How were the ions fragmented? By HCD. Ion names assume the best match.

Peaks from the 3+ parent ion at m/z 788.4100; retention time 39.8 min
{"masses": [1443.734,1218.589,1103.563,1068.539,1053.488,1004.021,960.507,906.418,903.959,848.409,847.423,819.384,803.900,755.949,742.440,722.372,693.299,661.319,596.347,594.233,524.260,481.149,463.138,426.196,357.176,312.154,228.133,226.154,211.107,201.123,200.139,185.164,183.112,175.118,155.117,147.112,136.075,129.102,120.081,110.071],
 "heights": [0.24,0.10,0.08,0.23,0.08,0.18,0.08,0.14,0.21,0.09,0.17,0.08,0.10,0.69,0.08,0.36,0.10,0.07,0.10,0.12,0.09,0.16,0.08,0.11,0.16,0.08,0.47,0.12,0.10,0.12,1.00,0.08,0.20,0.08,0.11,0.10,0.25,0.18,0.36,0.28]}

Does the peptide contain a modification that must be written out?
Modified: yes (carbamidomethylation on C14).

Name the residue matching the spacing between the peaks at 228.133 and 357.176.
Gap of 129.043 observed, consistent with residue mass 129.043 for glutamate (E).

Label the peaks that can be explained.
147.112 -> y1 +K, 596.347 -> y5, 1103.563 -> y9, 1218.589 -> y10 +D, 1443.734 -> y12 +PK, 722.372 -> y12^2, 803.900 -> y13^2 +Y, 847.423 -> y14^2 +S, 903.959 -> y15^2 +L, 960.507 -> y16^2 +I, 1004.021 -> y17^2 +S, 1068.539 -> y18^2 +E, 228.133 -> b2 +NL, 357.176 -> b3 +E, 129.102 -> y1-18, 211.107 -> b2-17, 426.196 -> b4-18, 200.139 -> a2, 183.112 -> internal SI-18, 201.123 -> internal SI, 226.154 -> internal PK, 110.071 -> imm H, 120.081 -> imm F, 136.075 -> imm Y

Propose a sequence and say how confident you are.
NLESILSYPKDFTC[+57.0215]VHQALK
Match probability: 99%
Next best: nothing close

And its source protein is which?
Plasma protease C1 inhibitor (SERPING1, P05155), residues 192 to 211.

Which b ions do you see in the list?
b2 and b3.

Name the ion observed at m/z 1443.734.
The peak at m/z 1443.734 comes from y12, that is, the last 12 residues (PKDFTCVHQALK), charge 1+.